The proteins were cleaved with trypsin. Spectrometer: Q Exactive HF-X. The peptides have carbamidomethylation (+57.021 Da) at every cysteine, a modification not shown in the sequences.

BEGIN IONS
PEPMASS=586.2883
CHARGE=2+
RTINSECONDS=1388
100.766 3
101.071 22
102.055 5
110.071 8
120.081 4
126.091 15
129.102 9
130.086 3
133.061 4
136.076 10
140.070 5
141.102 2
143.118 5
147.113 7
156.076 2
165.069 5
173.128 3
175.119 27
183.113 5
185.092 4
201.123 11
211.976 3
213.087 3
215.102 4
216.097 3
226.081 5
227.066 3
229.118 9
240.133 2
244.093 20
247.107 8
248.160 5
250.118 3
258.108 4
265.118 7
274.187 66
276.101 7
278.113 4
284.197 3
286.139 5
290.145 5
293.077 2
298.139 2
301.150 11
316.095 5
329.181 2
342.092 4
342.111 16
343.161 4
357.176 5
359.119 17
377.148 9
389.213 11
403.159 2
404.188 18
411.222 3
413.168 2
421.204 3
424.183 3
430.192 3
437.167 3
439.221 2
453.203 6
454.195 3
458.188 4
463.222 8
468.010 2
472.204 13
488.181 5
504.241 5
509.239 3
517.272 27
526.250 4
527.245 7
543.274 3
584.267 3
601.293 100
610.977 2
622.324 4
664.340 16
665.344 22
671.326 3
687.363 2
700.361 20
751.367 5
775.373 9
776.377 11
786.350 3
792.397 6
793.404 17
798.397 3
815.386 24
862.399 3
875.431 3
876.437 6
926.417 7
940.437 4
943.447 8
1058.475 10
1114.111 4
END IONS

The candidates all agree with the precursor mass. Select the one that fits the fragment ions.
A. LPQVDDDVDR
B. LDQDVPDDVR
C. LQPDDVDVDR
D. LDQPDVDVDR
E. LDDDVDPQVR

Option B. Looking at matched b and y ions, we get 5 for A, 13 for B, 5 for C, 9 for D and 5 for E.

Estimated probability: 0.90
Assigned peaks: 101.07 [Q immonium] | 175.12 [y1] | 185.09 [internal PD-CO] | 201.12 [a2] | 213.09 [internal PD] | 215.10 [internal DV] | 216.10 [internal DQ-CO] | 229.12 [b2] | 244.09 [internal DQ] | 274.19 [y2] | 301.15 [y5 2+] | 329.18 [a3] | 343.16 [internal QDV] | 357.18 [b3] | 359.12 [internal DQD] | 389.21 [y3] | 454.20 [b4-H2O] | 458.19 [internal DQDV] | 463.22 [y8-H2O 2+] | 472.20 [b4] | 504.24 [y4] | 584.27 [y5-NH3] | 601.29 [y5] | 700.36 [y6] | 815.39 [y7] | 926.42 [y8-NH3] | 943.45 [y8] | 1058.48 [y9]